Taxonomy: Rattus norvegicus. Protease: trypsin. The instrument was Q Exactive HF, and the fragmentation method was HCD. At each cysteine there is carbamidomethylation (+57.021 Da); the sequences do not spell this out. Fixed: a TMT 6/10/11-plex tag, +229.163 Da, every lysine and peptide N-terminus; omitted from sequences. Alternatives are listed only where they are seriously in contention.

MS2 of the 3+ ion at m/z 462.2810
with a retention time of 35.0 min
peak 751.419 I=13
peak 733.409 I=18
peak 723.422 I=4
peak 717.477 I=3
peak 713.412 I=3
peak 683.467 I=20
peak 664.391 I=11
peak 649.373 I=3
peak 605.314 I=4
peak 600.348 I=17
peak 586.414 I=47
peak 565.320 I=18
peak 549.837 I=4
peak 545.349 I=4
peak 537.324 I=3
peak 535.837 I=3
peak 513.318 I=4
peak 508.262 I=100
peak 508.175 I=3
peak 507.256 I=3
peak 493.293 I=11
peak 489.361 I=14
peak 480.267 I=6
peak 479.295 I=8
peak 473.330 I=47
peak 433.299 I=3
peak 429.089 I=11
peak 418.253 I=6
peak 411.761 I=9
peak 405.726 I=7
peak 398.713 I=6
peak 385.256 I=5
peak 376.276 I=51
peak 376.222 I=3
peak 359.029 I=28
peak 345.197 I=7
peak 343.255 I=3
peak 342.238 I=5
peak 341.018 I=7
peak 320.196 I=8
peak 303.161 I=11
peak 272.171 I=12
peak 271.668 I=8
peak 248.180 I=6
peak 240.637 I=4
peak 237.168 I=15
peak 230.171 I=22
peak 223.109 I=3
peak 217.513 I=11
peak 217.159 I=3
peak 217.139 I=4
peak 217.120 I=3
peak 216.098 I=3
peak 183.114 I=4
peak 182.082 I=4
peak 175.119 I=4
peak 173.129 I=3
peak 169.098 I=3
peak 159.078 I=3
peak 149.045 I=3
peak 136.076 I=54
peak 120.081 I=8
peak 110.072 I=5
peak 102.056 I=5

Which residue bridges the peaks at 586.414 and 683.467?
The peaks are 97.053 apart, matching proline (P) with residue mass 97.053.

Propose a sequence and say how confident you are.
DYPPPPLK
Certainty: 99%
Lower-ranked matches: none

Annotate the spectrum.
b2 508.262; imm. Y 136.076; y1 376.276; y3 586.414; whole tag 230.171; y4 683.467; y2 489.361; b1 345.197; a2 480.267; y4²⁺ 342.238; b3 605.314
Probable second peptide in the scan: STFVSYPK (3+, m/z 462.94): b2 418.253; y2 473.330; b3 565.320; b4 664.391; y4 723.422; b5 751.419